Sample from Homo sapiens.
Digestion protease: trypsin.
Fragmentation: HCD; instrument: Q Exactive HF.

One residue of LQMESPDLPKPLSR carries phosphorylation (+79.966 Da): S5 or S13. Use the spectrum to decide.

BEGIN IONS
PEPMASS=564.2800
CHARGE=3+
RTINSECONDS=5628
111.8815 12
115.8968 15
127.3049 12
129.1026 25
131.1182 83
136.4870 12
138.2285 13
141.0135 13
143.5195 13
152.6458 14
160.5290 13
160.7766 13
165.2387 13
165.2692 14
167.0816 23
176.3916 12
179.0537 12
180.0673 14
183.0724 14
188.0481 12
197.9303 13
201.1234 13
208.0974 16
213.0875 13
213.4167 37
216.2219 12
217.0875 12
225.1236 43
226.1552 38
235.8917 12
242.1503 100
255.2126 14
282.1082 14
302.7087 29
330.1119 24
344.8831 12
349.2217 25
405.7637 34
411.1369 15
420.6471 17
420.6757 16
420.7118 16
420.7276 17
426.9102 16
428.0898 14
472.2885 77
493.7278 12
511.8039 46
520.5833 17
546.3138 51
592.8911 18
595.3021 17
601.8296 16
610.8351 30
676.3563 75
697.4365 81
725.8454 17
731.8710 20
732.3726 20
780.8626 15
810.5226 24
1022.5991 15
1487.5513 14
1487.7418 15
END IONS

S5 fits y4 at 472.2885, y9^2 at 511.8039 and y6 at 697.4365; the alternative, S13, fails to. The peptide is LQMES(+79.97)PDLPKPLSR, with the modification on S5.

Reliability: 99%
Ions assigned:
201.1234	internal LS
213.0875	internal PD
225.1236	b2-17
226.1552	internal PK
242.1503	b2
349.2217	y6^2
405.7637	y7^2
428.0898	internal MES(+79.97)
472.2885	y4
511.8039	y9^2
546.3138	y10-98^2
595.3021	y10^2
610.8351	y11-98^2
676.3563	y12-98^2
697.4365	y6
780.8626	y13-17^2
810.5226	y7
1022.5991	y9